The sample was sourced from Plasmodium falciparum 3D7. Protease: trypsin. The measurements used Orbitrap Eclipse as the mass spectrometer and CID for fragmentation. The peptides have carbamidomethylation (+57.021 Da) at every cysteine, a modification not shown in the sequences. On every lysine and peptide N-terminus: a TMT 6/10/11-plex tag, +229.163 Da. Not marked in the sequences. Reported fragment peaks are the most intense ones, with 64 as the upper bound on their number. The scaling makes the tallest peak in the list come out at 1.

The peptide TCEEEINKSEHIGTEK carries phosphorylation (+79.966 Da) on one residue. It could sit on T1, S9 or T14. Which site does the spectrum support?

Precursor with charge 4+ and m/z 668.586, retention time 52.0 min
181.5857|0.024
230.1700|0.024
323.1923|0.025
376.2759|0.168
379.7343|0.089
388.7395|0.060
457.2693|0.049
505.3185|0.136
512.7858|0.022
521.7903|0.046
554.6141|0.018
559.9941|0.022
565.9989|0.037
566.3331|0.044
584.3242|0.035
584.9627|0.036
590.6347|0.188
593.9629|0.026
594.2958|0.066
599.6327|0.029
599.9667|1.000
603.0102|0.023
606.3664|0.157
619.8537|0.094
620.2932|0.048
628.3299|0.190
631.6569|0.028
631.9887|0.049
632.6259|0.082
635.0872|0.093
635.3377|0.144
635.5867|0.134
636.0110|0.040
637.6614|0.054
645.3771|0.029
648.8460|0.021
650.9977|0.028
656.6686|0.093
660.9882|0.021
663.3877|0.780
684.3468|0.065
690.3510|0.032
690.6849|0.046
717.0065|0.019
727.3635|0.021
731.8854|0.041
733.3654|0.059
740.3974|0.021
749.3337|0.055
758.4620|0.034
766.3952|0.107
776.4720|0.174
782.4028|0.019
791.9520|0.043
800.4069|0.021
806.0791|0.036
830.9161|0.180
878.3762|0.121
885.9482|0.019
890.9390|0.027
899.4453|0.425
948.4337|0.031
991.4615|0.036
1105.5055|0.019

The ions y3 at 606.3664, y4 at 663.3877 and y5 at 776.4720 fit S9 and not T14. The signal assigned to b3 at 620.2932, b4 at 749.3337 and b5 at 878.3762 is compatible with S9 and not with T1. Site: S9. Peptide: TCEEEINKS[Phospho]EHIGTEK.

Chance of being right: 99%
Matched peaks: 230.1700 intact tag; 323.1923 y4-H2O(2+); 376.2759 y1; 379.7343 y5-H2O(2+); 388.7395 y5(2+); 457.2693 y6(2+); 505.3185 y2; 512.7858 y7-H2O(2+); 521.7903 y7(2+); 606.3664 y3; 620.2932 b3; 632.6259 b11(3+); 645.3771 y4-H2O; 663.3877 y4; 731.8854 b8(2+); 749.3337 b4; 758.4620 y5-H2O; 766.3952 b9-H3PO4(2+); 776.4720 y5; 791.9520 y10-H3PO4(2+); 830.9161 b10-H3PO4(2+); 878.3762 b5; 899.4453 b11-H3PO4(2+); 948.4337 b11(2+); 991.4615 b6; 1105.5055 b7